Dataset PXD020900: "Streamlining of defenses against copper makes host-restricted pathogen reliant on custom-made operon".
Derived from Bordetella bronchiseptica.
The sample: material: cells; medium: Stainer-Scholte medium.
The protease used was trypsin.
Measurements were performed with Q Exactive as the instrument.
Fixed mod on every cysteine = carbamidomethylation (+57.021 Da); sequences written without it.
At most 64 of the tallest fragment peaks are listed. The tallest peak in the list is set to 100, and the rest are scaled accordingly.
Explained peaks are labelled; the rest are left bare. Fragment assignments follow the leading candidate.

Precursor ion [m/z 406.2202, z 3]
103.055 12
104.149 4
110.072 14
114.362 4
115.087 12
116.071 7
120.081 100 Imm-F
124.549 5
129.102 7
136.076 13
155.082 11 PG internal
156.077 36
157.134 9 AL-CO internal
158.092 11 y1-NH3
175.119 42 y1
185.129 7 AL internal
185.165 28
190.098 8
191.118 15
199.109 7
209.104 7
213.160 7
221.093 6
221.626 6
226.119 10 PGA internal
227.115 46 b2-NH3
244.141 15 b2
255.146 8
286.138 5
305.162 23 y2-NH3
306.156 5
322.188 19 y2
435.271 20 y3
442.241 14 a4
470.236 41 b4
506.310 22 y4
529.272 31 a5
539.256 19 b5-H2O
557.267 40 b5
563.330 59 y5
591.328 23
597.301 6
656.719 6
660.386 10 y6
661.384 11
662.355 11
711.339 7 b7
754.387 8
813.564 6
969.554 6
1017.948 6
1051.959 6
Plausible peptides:
- SRPESPGALFR (99%)
Mods: none
Chemical formula: C53H85N17O16
Calculated mass: 1215.6360 Da
Precursor mass error: +2.3 ppm
Share of listed intensity explained: 64%
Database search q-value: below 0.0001
Protein match: 2-methylisocitrate lyase (prpB, A0ABR4RKH4)
Position in protein: 2-12
Species: Bordetella bronchiseptica
Measured neutral mass: 1215.639 Da